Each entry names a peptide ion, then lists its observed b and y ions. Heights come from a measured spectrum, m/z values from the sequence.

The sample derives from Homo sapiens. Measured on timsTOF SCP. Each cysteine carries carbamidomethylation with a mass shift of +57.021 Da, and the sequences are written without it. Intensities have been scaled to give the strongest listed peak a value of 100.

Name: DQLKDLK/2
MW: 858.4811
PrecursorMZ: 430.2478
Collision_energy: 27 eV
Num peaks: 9
244.093 18 b2+
260.197 9 y2+
357.177 15 b3+
375.224 13 y3+
503.319 53 y4+
600.299 8 b5+
616.403 100 y5+
713.383 9 b6+
744.461 11 y6+

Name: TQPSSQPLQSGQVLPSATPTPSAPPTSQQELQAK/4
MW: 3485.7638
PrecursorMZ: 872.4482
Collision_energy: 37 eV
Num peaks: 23
327.166 88 b3+
346.208 54 y3+
414.198 60 b4+
501.230 35 b5+
565.296 81 y10++
588.335 14 y5+
613.822 100 y11++
629.289 47 b6+
649.341 64 y12++
716.394 42 y6+
741.383 32 y14++
839.426 49 b8+
840.434 32 y16++
967.484 33 b9+
1018.518 61 y20++
1054.516 12 b10+
1075.060 56 y21++
1111.538 44 b11+
1129.585 14 y10+
1226.638 41 y11+
1239.596 70 b12+
1260.651 28 y25++
1481.759 45 y14+

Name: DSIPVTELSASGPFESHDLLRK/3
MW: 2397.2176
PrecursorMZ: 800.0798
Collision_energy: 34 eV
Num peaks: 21
316.150 25 b3+
413.203 18 b4+
434.754 25 y7++
499.275 25 y8++
512.271 27 b5+
613.319 21 b6+
621.336 37 y10++
693.362 16 y12++
728.881 31 y13++
742.362 22 b7+
772.397 19 y14++
781.468 25 y6+
828.939 22 y15++
868.500 21 y7+
893.460 53 y16++
943.984 33 y17++
991.971 39 b19++
993.518 23 y18++
1042.045 100 y19++
1098.587 24 y20++
1126.563 16 b21++

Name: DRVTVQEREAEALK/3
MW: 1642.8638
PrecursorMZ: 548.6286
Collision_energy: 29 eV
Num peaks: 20
260.197 31 y2+
331.234 87 y3+
371.204 47 b3+
408.732 65 y7++
472.251 31 b4+
492.765 33 b8++
531.314 22 y5+
557.286 62 b9++
571.320 60 b5+
586.817 76 y10++
637.341 56 y11++
657.326 63 b11++
660.356 5 y6+
686.875 56 y12++
692.844 71 b12++
699.378 25 b6+
749.386 100 b13++
816.457 34 y7+
828.421 21 b7+
945.500 30 y8+

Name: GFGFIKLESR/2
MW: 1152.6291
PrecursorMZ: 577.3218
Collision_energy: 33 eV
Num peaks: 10
205.097 48 b2+
262.119 64 b3+
262.151 52 y2+
391.194 81 y3+
504.278 66 y4+
632.373 100 y5+
745.457 100 y6+
892.493 33 b8+
892.525 41 y7+
949.547 39 y8+

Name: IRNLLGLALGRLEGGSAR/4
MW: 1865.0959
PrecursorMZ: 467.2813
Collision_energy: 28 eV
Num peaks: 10
384.235 59 b3+
447.231 62 y5+
451.744 82 y9++
497.319 70 b4+
508.286 62 y10++
543.804 77 y11++
600.346 83 y12++
610.404 65 b5+
628.857 100 y13++
667.425 75 b6+

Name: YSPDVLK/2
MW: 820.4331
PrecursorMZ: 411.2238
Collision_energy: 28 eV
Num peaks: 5
251.103 17 b2+
260.197 42 y2+
359.265 34 y3+
474.292 27 y4+
571.345 100 y5+